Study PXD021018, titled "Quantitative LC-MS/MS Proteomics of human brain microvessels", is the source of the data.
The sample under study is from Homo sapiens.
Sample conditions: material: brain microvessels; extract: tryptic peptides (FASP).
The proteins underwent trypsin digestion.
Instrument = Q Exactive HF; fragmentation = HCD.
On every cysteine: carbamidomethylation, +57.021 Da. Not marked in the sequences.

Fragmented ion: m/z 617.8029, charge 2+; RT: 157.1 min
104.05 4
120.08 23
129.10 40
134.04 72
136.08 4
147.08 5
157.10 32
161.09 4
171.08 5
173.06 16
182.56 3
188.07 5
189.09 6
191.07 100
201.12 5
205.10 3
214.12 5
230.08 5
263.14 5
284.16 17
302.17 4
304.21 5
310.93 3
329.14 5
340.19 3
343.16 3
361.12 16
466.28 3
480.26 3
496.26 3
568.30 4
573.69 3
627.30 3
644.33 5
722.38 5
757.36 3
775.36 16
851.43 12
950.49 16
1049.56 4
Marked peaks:
y1: 134.04
y2: 191.07
b2: 189.09
b3: 302.17
b6: 644.33
b7: 775.36
y2-H2O: 173.06
y4-H2O: 329.14
b2-H2O: 171.08
b3-H2O: 284.16
b6-NH3: 627.30
b7-H2O: 757.36
a2: 161.09
int. GV-CO: 129.10
int. GV: 157.10
int. SL: 201.12
int. GVG: 214.12
int. DN: 230.08
int. LDN: 343.16
int. DNM: 361.12
immonium M: 104.05
Suggested sequence: TSLLDNMIGVGD (prob. 0.99)
Formula: C51H87N13O20S
Monoisotopic mass: 1233.5911 Da
Mass error: +0.1 ppm
Explained intensity: 76%
Backbone bonds with an ion: 6 of 11
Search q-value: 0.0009
Source protein: Unconventional myosin-Ib (MYO1B, O43795)
Precursor neutral mass: 1233.591 Da